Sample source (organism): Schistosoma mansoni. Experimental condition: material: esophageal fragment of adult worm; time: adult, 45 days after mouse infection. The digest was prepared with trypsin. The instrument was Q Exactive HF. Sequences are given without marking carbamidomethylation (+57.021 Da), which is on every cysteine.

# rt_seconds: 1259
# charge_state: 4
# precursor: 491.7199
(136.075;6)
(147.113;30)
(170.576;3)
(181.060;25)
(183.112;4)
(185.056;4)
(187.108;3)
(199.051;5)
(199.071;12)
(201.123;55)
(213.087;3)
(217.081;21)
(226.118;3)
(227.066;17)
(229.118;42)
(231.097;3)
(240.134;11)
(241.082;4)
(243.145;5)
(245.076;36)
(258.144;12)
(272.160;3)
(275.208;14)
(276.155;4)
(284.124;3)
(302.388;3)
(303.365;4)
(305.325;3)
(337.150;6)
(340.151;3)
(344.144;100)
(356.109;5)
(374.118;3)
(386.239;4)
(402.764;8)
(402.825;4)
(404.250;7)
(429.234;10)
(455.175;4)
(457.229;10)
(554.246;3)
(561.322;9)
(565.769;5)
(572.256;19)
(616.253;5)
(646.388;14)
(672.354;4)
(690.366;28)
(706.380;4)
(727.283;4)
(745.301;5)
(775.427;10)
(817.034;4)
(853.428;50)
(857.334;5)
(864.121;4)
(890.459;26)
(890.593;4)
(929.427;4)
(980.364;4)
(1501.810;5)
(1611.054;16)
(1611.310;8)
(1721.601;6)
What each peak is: {"y1": 147.113, "a2": 201.123, "internal ED-CO": 217.081, "internal ED-H2O": 227.066, "b2": 229.118, "internal KE-H2O": 240.134, "internal NK": 243.145, "internal ED": 245.076, "internal KE": 258.144, "y2": 275.208, "b3": 344.144, "internal EDE-H2O": 356.109, "internal EDE": 374.118, "y3-H2O": 386.239, "y3": 404.250, "a4": 429.234, "b4": 457.229, "b5-H2O": 554.246, "y9-H2O^2": 565.769, "b5": 572.256, "y5": 646.388, "y6": 775.427, "y7": 890.459}
Interpretation: VEDLDEDEEDENKEKK
How sure: firm, 99%
Formula: C79H126N20O38 | Calculated monoisotopic mass: 1962.8542 Da | Precursor error: -1.9 ppm | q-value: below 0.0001 | From protein: Putative heat shock protein (A0A3Q0KHG3) | Protein's organism: Schistosoma mansoni | Stretches of unproven order: V1-E2, E6-E9, N12-K13
Likely also present: KYEATLEK, charge 2, m/z 491.27; its peaks: y2 276.155, y5 561.322, y6 690.366, b6 706.380, y7 853.428